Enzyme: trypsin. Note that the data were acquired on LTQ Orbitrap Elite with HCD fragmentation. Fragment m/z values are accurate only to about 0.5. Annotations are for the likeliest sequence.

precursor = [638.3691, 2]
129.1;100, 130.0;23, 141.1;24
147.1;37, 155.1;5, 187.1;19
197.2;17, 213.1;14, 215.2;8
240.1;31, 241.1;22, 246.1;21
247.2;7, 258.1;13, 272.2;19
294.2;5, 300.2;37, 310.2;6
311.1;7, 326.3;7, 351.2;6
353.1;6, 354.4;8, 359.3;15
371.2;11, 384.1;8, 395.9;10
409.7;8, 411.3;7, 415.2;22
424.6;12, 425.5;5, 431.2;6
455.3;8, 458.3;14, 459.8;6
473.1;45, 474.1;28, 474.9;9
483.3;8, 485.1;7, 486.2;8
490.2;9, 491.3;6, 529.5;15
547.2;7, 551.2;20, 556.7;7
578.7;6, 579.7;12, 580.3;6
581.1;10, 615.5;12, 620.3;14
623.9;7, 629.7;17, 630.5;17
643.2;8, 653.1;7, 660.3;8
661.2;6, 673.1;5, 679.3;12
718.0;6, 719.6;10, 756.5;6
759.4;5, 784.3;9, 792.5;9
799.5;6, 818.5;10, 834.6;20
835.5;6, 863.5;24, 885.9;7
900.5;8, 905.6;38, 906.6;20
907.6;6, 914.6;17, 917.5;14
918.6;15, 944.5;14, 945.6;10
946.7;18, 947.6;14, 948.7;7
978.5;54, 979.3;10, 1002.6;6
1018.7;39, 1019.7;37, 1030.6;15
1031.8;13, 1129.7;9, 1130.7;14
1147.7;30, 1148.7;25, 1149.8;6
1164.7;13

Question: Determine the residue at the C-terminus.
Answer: That is lysine (K).

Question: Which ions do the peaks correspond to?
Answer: y1 +K (147.1); y2 +V (246.1); y3 +L (359.3); y4 +V (458.3); y6 +NF (719.6); y7 +D (834.6); y8 +A (905.6); y9 +I (1018.7); y10 +E (1147.7); b2 +KE (258.1); b3 +I (371.2); b7 (818.5); b8 +V (917.5); b9 +L (1030.6); b10 +V (1129.7); y1-H2O (129.1); y10-NH3 (1130.7); b2-H2O (240.1); b8-NH3 (900.5); a9 (1002.6); precursor-H2O^2+ (629.7); y7 iso1 (835.5); y8 iso1 (906.6); y10 iso1 (1148.7)

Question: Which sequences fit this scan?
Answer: KEIADNFVLVK (firm)

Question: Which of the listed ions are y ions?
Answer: y1, y2, y3, y4, y6, y7, y8, y9 and y10.

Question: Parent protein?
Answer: Sulfatase-modifying factor enzyme-like domain-containing protein (Ccel_1865, B8I370, Ruminiclostridium cellulolyticum), residues 33 to 43.

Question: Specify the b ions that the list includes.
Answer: b2, b3, b7, b8, b9 and b10.

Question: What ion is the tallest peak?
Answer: mz=129.1; ion=y1-H2O; description=the last residue (K), charge 1+ after loss of water